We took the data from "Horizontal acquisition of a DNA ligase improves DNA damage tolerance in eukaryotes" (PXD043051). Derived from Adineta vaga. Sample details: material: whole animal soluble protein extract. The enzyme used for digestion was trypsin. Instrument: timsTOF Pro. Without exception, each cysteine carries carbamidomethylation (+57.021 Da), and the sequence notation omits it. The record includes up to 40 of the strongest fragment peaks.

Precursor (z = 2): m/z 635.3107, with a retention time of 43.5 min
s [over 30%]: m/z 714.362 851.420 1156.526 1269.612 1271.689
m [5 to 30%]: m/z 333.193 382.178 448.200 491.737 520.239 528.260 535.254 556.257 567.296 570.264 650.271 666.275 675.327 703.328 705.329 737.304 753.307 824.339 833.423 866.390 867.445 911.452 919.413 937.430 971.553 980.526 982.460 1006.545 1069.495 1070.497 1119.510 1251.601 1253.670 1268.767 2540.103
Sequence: LSSMHFYAWK - almost certain
Modified residues: none
Elemental formula: C61H84N14O14S
Precursor mass error: +4.4 ppm
Matched intensity: 68%
Cleavages seen: 8 of 9
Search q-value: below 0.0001
Matched peaks: y2 = 333.19, internal FYA = 382.18, internal HFY = 448.20, y7++ = 491.74, a5 = 528.26, y8++ = 535.25, b5 = 556.26, y4 = 567.30, a6 = 675.33, b6 = 703.33, y5 = 714.36, y6 = 851.42, b7 = 866.39, b8-H2O = 919.41, b8 = 937.43, y7 = 982.46, y8 = 1069.50, y9 = 1156.53, parent = 1269.61